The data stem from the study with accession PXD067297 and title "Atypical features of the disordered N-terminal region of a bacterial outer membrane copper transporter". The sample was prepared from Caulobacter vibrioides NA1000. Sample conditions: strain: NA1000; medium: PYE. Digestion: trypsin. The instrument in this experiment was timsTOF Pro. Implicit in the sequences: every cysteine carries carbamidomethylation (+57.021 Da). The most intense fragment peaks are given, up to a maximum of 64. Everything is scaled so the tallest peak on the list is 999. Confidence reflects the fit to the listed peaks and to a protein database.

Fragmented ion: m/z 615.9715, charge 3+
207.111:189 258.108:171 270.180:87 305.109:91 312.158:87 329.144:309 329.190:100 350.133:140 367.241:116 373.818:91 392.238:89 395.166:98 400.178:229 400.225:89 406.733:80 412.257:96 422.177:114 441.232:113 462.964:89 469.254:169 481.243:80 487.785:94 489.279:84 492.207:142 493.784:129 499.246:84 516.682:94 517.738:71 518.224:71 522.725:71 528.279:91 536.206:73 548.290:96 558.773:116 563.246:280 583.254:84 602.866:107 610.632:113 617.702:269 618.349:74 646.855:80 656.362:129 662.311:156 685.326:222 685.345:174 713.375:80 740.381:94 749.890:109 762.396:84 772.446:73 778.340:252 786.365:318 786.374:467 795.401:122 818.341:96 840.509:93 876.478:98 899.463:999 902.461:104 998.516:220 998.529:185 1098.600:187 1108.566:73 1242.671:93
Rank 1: ADYADAAAVVLTSEGHAGK - 90%
Elemental formula: C79H124N22O29 | Theoretical neutral mass: 1844.8905 Da | Mass error: +1.2 ppm | Explained intensity: 32% | Bonds covered: 8 of 18 | From protein: Triphenylmethane reductase (TMR)-like protein (CCNA_03480, A0A0H3CDD8) | Residues the ladder does not order: A1-Y3, A6-V9, S13-E14, G15-K19
Peak assignments: int. ADA at 258.108 | int. AVV at 270.180 | b3 at 350.133 | int. EGHA at 395.166 | y9-H2O 2+ at 441.232 | y5 at 469.254 | b5 at 536.206 | y14-H2O 2+ at 646.855 | y7 at 685.326 | y15 2+ at 713.375 | y16-NH3 2+ at 740.381 | y8 at 786.374 | y9 at 899.463 | y10 at 998.529